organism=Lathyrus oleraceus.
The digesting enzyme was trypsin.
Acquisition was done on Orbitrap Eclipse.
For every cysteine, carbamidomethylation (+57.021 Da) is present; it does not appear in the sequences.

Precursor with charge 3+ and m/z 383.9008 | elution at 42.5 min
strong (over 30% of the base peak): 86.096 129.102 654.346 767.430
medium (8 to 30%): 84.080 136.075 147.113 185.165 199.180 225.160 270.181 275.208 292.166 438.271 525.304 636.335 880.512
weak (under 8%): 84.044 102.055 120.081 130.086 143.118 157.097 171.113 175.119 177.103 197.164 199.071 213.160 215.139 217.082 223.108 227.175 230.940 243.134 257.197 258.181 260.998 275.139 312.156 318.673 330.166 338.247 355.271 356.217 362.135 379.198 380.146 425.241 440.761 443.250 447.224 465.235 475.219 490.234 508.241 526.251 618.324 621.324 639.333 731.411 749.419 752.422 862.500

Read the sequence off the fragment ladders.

Charge 3+ and m/z 383.9008 put the neutral mass of the precursor at 1148.681 Da.

y ladder, starting at 19.018 for water plus a proton, read from the C-terminus:
y1 147.113: +128.095 = K
y2 275.208: +128.095 = K
y3 438.271: +163.063 = Y
y4 525.304: +87.033 = S
y5 654.346: +129.042 = E
y6 767.430: +113.084 = L/I
y7 880.512: +113.082 = L/I
The whole peptide (MH+) lies 269.18 above the last y ion, matching a gap consistent with L/I + R

b-ion series, N-terminus onward, starting at 1.007 (a proton):
b2 171.113: +170.106 = a gap consistent with A + V, or G + L/I
b3 270.181: +99.068 = V

Partial sequence: <gap 170.106>VLLESYKK. Mass does not tell L from I, so L stands for either.

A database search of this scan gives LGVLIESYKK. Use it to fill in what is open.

Gap 170.106 -> LG (170.106)
Calculated mass 1148.681 Da; observed 1148.681 Da.

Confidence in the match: almost certain
Assignments: [(84.04, "imm(E-H2O)"), (84.08, "imm(K-NH3)"), (86.10, "imm(L/I)"), (102.06, "imm(E)"), (129.10, "y1-H2O"), (130.09, "y1-NH3"), (136.08, "imm(Y)"), (143.12, "a2"), (147.11, "y1"), (157.10, "GV internal"), (171.11, "b2"), (185.17, "VL-CO internal"), (199.07, "ES-H2O internal"), (199.18, "LI-CO internal"), (213.16, "VL internal"), (215.14, "IE-CO internal"), (217.08, "ES internal"), (227.18, "LI internal"), (243.13, "IE internal"), (257.20, "y2-H2O"), (258.18, "y2-NH3"), (270.18, "b3"), (275.21, "y2"), (292.17, "YK internal"), (312.16, "IES-H2O internal"), (318.67, "y5-H2O^2"), (330.17, "IES internal"), (356.22, "LIE internal"), (362.14, "ESY-H2O internal"), (379.20, "SYK internal"), (380.15, "ESY internal"), (438.27, "y3"), (440.76, "y7^2"), (443.25, "LIES internal"), (508.24, "ESYK internal"), (525.30, "y4"), (636.34, "y5-H2O"), (654.35, "y5"), (749.42, "y6-H2O"), (767.43, "y6"), (862.50, "y7-H2O"), (880.51, "y7")]